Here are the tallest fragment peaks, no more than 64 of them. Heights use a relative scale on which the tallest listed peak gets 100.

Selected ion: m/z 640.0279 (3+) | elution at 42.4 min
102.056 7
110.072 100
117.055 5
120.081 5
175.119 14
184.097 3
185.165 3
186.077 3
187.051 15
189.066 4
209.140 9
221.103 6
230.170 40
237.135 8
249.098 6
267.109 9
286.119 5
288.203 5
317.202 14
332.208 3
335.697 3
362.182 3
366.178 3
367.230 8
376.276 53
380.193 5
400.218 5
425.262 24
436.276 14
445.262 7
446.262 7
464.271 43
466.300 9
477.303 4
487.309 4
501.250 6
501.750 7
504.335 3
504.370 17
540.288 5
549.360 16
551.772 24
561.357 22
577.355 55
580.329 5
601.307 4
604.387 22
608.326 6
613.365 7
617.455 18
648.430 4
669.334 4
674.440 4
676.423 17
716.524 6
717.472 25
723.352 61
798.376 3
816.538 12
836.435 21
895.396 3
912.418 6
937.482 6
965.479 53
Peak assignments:
376.276: y1 +K(tmt)
604.387: y2 +K(succ)
717.472: y3 +I
816.538: y4 +V
477.303: y5 2+ +H
445.262: b2 +(tmt)-TN
608.326: b3 +Y
723.352: b4 +D
836.435: b5 +I
965.479: b6 +E
551.772: b7 2+ +H
601.307: b8 2+ +V
580.329: a3
937.482: a6
209.140: int. HV-CO
237.135: int. HV
249.098: int. EH-H2O
267.109: int. EH
362.182: int. IEH-H2O
366.178: int. EHV
380.193: int. IEH
102.056: imm(E)
110.072: imm(H)
230.170: tag ion
First choice: (tmt)-TNYDIEHVIK(succ)K(tmt)
Confidence in the match: probable, 85%
Elemental formula: C81[13C]8H142N18[15N]2O26
Calculated mass: 1917.0613 Da
Precursor mass error: +0.3 ppm
Bond coverage: 9 of 10
Residues whose order the peaks leave open: T1-N2

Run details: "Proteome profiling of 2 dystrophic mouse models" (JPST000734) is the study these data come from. Sampled organism(s): Mus musculus. Recorded for this sample: strain: C57BL/6 background; material: tibialis anterior muscle; health: mixed: healthy and Duchenne muscular dystrophy models; time: 16 weeks of age; multiplexed genotypes: wild type, mdx, mdx52 (3 mice each); fraction: IEF fraction 63. The digest was prepared with trypsin. How were the spectra acquired? On Q Exactive, using HCD.